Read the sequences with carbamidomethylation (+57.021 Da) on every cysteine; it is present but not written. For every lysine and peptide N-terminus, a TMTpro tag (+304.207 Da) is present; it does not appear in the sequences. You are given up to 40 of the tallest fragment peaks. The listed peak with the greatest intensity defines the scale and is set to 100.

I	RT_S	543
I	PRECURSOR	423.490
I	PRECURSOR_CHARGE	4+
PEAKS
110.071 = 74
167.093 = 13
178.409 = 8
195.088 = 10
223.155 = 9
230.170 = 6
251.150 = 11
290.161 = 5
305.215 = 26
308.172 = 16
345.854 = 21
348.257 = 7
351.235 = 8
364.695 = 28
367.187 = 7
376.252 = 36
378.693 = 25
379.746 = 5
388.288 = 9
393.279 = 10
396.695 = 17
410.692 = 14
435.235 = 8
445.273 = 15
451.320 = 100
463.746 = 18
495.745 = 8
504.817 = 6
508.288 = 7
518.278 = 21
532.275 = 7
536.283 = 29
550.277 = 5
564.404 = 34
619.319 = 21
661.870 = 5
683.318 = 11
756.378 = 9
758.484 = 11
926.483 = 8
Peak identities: 110.07 -> imm. H; 167.09 -> GH-28 internal; 195.09 -> GH internal; 223.16 -> HL-28 internal; 251.15 -> HL internal; 305.22 -> cleaved tag; 308.17 -> HLG internal; 348.26 -> a1; 351.24 -> y3(2+); 376.25 -> b1; 379.75 -> y4(2+); 410.69 -> b4(2+); 451.32 -> y1; 495.75 -> b6(2+); 504.82 -> y6(2+); 508.29 -> a2; 536.28 -> b2; 564.40 -> y2; 619.32 -> b3-64; 683.32 -> b3; 756.38 -> b4-64; 758.48 -> y4; 926.48 -> b6-64
Call: ACM[Oxidation]HLGHLK (99%)
PTMs: oxidation on M3
Monoisotopic mass: 1689.9304 Da
Backbone bonds with an ion: 8 of 8
From protein: Protein FAM83G (FAM83G, A6ND36)
Stretches of unproven order: none

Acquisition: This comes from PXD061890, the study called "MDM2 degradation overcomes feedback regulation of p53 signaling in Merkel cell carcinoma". Species sampled: Homo sapiens. Protein digestion was performed with trypsin. Data were collected with HCD fragmentation on Orbitrap Fusion Lumos.